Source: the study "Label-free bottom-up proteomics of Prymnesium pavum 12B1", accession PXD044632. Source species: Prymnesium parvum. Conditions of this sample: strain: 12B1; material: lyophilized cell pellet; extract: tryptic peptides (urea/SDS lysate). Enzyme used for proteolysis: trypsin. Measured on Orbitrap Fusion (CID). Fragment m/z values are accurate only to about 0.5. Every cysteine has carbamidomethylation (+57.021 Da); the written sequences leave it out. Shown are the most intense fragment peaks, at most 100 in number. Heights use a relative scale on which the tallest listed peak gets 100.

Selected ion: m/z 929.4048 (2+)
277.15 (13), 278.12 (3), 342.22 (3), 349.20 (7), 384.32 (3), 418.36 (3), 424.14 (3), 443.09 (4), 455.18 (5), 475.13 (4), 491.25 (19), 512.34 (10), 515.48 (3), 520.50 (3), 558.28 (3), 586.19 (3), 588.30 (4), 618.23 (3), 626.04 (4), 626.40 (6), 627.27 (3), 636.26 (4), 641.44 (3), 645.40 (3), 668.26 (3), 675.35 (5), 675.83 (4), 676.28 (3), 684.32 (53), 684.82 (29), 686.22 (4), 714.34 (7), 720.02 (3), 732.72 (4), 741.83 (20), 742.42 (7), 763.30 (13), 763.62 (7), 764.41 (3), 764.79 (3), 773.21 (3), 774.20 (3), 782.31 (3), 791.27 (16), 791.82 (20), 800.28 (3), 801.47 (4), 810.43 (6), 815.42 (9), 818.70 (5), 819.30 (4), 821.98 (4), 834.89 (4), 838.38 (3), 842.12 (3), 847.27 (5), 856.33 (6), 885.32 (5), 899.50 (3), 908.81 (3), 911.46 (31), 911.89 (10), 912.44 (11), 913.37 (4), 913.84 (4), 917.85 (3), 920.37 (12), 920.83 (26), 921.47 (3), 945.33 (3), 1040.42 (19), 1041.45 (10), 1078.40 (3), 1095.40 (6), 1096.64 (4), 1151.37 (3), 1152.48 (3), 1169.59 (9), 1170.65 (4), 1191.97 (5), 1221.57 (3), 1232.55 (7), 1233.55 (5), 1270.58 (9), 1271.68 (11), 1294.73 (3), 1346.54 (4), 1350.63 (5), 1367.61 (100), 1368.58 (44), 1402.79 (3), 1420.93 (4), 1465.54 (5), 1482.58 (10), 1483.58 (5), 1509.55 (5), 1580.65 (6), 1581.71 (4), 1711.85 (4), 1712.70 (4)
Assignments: [(349.20, "y3 +AMK"), (512.34, "y4 +Y"), (626.40, "y5 +N"), (763.30, "y6 +H"), (1040.42, "y8 +NY"), (1169.59, "y9 +E"), (1270.58, "y10 +T"), (1367.61, "y11 +P"), (684.32, "y11(2+)"), (1482.58, "y12 +D"), (741.83, "y12(2+)"), (791.82, "y13(2+) +V"), (277.15, "b2 +FE"), (491.25, "b4 +VD"), (588.30, "b5 +P"), (1095.40, "b9"), (1232.55, "b10 +H"), (1346.54, "b11 +N"), (1509.55, "b12 +Y"), (1580.65, "b13 +A"), (1711.85, "b14 +M"), (1152.48, "y9-17"), (1350.63, "y11-17"), (1465.54, "y12-17"), (800.28, "b7-18"), (1078.40, "b9-17"), (920.37, "prec-18(2+)"), (627.27, "y5 M+1"), (1041.45, "y8 M+1"), (1170.65, "y9 M+1"), (1233.55, "b10 M+1"), (1368.58, "y11 M+1"), (1483.58, "y12 M+1"), (1712.70, "b14 M+1")]
Peptide: FEVDPTENYHNYAMK
Match probability: 99%
Competing matches: n/a
Modifications: none; Molecular formula: C83H116N20O27S; Error: -4.8 ppm; Explained intensity: 55%; Bonds covered: 12 of 14; From protein: GH16 domain-containing protein (AB1Y20_003071, A0AB34JCJ9); Neutral mass: 1856.795 Da; Order taken from the database: F1-E2, N8-Y9